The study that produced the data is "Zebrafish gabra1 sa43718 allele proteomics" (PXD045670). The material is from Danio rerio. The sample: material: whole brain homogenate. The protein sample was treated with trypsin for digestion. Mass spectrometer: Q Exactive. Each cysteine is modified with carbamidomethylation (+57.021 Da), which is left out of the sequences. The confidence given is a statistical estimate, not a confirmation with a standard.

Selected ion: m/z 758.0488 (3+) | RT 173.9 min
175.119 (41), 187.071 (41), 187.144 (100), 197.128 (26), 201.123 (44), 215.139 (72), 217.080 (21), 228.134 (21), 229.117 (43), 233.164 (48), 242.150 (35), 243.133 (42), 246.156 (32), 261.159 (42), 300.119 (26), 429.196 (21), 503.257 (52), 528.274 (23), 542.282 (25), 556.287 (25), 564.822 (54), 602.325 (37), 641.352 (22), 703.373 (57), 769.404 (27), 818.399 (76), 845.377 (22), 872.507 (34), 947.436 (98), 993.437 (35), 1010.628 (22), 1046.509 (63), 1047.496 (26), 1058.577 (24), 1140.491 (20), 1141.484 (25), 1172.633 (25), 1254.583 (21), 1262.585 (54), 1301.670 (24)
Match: LEADLVQIQSEVEDTVQEAR
Match probability: 99%
PTMs: none | Formula: C95H158N26O38 | Theoretical neutral mass: 2271.1230 Da | Error: +0.7 ppm | Intensity explained: 60% | Cleavages seen: 14 of 19 | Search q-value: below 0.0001 | Residues the ladder does not order: L1-E2, A3-D4, I8-Q9, S10-E11, Q17-E18
Matched peaks: 947.44 y8 | 818.40 y7 | 215.14 a2 | 1046.51 y9 | 703.37 y6 | 1262.59 y11 | 503.26 y4 | 201.12 int(TV) | 229.12 int(DL) | 243.13 b2 | 187.07 int(AD) | 175.12 y1 | 602.33 y5 | 242.15 int(QI) | 246.16 y2 | 769.40 b7 | 542.28 b5 | 641.35 b6 | 429.20 b4 | 228.13 int(VQ) | 217.08 int(SE)